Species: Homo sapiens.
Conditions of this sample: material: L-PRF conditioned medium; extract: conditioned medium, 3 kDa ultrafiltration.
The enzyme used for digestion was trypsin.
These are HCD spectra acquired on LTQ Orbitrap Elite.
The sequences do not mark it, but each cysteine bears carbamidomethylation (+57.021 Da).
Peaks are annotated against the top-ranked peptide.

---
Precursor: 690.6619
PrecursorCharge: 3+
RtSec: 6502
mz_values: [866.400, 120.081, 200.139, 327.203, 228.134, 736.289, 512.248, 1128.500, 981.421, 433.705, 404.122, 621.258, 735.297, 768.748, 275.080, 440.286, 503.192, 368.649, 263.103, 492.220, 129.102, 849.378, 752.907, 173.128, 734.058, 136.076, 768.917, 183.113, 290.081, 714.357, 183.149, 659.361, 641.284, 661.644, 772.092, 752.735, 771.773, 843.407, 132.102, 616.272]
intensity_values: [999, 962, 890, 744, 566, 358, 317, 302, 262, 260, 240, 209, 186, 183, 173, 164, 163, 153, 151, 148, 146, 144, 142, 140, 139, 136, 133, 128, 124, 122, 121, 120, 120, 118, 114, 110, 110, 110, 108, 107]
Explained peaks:
132.10	y_1 +I
512.25	y_4 +HEN
641.28	y_5 +E
866.40	y_7 +PQ
433.71	y_7(2+)
981.42	y_8 +D
1128.50	y_9 +F
228.13	b_2 +NL
327.20	b_3 +V
440.29	b_4 +I
714.36	b_6 +NC
843.41	b_7 +E
849.38	y_7-17
200.14	a_2
263.10	int(FD)
275.08	int(NC)
290.08	int(CE)
404.12	int(NCE)
492.22	int(PQEH)
503.19	int(NCEV)
120.08	imm F
Ranking:
#1 NLVINCEVFDPQEHENI 99%
Modified residues: only the fixed ones | Formula: C89H136N24O31S | Backbone bonds with an ion: 11 of 16 | Cleavage: one end was not made by the enzyme | Order not fixed by the main ion series: N1-L2, N5-C6, P11-Q12, H14-N16